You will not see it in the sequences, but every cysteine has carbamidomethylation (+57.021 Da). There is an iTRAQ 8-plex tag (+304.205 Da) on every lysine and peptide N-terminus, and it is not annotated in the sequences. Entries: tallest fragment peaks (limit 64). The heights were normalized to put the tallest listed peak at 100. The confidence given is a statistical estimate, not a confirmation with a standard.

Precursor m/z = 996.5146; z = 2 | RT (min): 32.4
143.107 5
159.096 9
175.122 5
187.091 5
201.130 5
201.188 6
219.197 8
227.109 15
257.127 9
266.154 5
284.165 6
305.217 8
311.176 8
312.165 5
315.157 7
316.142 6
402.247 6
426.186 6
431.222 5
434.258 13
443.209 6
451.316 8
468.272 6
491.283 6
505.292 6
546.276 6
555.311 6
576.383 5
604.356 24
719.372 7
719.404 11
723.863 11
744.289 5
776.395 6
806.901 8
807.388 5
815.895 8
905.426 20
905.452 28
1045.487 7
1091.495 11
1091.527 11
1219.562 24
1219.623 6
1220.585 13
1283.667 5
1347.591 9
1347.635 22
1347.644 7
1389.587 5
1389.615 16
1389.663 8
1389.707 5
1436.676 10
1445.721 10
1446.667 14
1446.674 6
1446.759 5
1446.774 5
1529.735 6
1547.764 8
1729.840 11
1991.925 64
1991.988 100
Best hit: EAVDGEWQQVTTVEP
Estimated probability: 99%
Mods: only the fixed ones
Error: +17.9 ppm
Explained intensity: 29%
Assigned peaks:
| m/z | ion |
|---|---|
| 546.276 | y5 |
| 434.258 | b1 |
| 505.292 | b2 |
| 604.356 | b3 |
| 905.452 | b6 |
| 1091.527 | b7 |
| 1347.644 | b9 |
| 1547.764 | b11 |
| 1529.735 | b11-H2O |
| 1991.988 | p |

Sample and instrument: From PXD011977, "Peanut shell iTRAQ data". The origin of the sample is Arachis hypogaea. Recorded for this sample: run type: fraction series; material: shell; extract: high-pH reversed-phase peptide fraction; itraq channels: mixed treatment conditions. Proteins were proteolysed with trypsin. The instrument in this experiment was TripleTOF 5600.